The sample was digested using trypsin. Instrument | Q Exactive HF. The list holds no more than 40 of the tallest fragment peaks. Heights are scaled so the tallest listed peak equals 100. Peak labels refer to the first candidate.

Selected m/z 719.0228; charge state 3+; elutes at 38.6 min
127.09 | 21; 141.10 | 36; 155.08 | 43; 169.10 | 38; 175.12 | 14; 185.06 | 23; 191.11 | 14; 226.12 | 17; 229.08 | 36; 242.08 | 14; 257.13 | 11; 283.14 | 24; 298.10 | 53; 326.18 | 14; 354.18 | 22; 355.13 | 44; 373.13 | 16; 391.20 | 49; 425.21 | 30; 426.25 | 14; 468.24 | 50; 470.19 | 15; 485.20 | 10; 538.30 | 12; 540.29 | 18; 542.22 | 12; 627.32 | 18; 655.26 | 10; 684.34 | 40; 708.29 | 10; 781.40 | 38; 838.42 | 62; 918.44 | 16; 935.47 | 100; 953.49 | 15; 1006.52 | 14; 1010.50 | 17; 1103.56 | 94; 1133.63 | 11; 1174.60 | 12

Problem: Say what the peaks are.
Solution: 127.09: internal-GP-CO, 141.10: internal-PA-CO, 155.08: internal-GP, 169.10: internal-PA, 175.12: y1, 226.12: internal-GPA, 229.08: b2, 257.13: internal-AGGA, 283.14: internal-GPAG, 298.10: b3-H2O, 354.18: internal-PAGGA, 355.13: b4-H2O, 373.13: b4, 391.20: y9^2+, 425.21: internal-PAGGAA, 426.25: y4, 468.24: y11^2+, 470.19: b5, 540.29: y6, 627.32: y7, 655.26: b8, 684.34: y8, 708.29: b9-H2O, 781.40: y9, 838.42: y10, 918.44: y11-NH3, 935.47: y11, 1006.52: y12, 1103.56: y13, 1174.60: y14

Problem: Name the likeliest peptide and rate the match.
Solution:
1) (ac)-ADSGPAGGAALAAPAPGPGSGGPGPR 0.99

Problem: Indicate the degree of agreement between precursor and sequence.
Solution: Against the calculated m/z of 719.0224, the error is +0.5 ppm.

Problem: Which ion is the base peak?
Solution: m/z 935.47 corresponds to y11, i.e. the last 11 residues (PGPGSGGPGPR), charge 1+.

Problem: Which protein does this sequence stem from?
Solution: Protein phosphatase 1 regulatory subunit 14 (PPP1R14B, A0A452F9J6), residues 2 to 27.

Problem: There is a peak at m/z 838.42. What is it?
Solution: m/z 838.42: y10, the last 10 residues (GPGSGGPGPR), charge 1+.